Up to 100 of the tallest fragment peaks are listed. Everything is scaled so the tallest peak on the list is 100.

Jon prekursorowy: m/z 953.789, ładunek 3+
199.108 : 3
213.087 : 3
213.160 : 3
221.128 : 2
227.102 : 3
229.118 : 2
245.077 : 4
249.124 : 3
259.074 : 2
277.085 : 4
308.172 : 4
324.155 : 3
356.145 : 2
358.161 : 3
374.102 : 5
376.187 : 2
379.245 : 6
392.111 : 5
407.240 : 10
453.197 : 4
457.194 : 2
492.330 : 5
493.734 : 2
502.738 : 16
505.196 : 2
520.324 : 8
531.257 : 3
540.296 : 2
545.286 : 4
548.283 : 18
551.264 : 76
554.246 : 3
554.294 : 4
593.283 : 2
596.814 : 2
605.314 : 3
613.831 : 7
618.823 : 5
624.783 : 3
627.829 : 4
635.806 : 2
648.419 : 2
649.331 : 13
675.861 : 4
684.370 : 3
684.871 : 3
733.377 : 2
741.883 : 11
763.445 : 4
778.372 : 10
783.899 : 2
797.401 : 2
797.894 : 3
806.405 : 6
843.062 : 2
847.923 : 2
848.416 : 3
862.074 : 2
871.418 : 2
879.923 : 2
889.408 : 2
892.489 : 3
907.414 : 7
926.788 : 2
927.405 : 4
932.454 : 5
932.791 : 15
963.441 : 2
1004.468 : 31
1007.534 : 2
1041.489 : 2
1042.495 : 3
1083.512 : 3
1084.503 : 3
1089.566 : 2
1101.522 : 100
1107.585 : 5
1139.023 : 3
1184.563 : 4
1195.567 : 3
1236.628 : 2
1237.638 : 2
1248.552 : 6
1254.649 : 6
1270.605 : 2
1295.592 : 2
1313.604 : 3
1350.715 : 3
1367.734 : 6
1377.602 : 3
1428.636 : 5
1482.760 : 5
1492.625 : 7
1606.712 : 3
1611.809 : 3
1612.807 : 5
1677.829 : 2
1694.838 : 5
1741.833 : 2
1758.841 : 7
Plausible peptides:
#1 VLGHLKDENTFLDEM[Oxidation]PPEETPFER [0.99]
Mods: oxidation on M15; Calculated mass: 2858.3433 Da; Matched intensity: 90%; Species: Coprothermobacter proteolyticus; Neutral mass: 2858.345 Da
Annotation: 548.283 -> y4, 649.331 -> y5, 778.372 -> y6, 907.414 -> y7, 1004.468 -> y8, 502.738 -> y8++, 1101.522 -> y9, 551.264 -> y9++, 1248.552 -> y10, 624.783 -> y10++, 1377.602 -> y11, 1492.625 -> y12, 1295.592 -> y21++, 213.160 -> b2, 407.240 -> b4, 520.324 -> b5, 648.419 -> b6, 763.445 -> b7, 892.489 -> b8, 1107.585 -> b10, 554.294 -> b10++, 1254.649 -> b11, 627.829 -> b11++, 1367.734 -> b12, 684.370 -> b12++, 1482.760 -> b13, 741.883 -> b13++, 1611.809 -> b14, 806.405 -> b14++, 1758.841 -> b15, 879.923 -> b15++, 1041.489 -> b18++, 531.257 -> y4-NH3, 889.408 -> y7-H2O, 493.734 -> y8-H2O++, 1083.512 -> y9-H2O, 1084.503 -> y9-NH3, 1184.563 -> y10-CH4SO, 1313.604 -> y11-CH4SO, 1428.636 -> y12-CH4SO, 1089.566 -> b10-H2O, 545.286 -> b10-H2O++, 1236.628 -> b11-H2O, 618.823 -> b11-H2O++, 1350.715 -> b12-NH3, 675.861 -> b12-NH3++, 733.377 -> b13-NH3++, 797.401 -> b14-H2O++, 797.894 -> b14-NH3++, 1694.838 -> b15-CH4SO, 379.245 -> a4, 492.330 -> a5, 932.454 -> prec-CH4SO+++, 199.108 -> int. TP, 221.128 -> int. TF-CO, 227.102 -> int. PE, 229.118 -> int. LD, 245.077 -> int. DE, 249.124 -> int. TF, 259.074 -> int. EM[Oxidation]-H2O, 277.085 -> int. EM[Oxidation], 308.172 -> int. LGH, 324.155 -> int. PPE, 356.145 -> int. PEE, 358.161 -> int. LDE, 374.102 -> int. DEM[Oxidation]-H2O, 376.187 -> int. FLD, 392.111 -> int. DEM[Oxidation], 453.197 -> int. PPEE, 457.194 -> int. PEET, 505.196 -> int. LDEM[Oxidation], 554.246 -> int. PPEET, 684.871 -> b12++ iso1, 932.791 -> prec-CH4SO+++ iso1, 1237.638 -> b11-H2O iso1, 1612.807 -> b14 iso1

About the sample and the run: Sample details: organism: SEM1b microbial consortium (Ruminiclostridium thermocellum, Coprothermobacter proteolyticus, Methanothermobacter thermautotrophicus and others); material: cells from culture; medium: spruce cellulose medium; time: 13 h. Proteins were subjected to digestion with trypsin. Mass spectrometer Q Exactive, fragmentation HCD.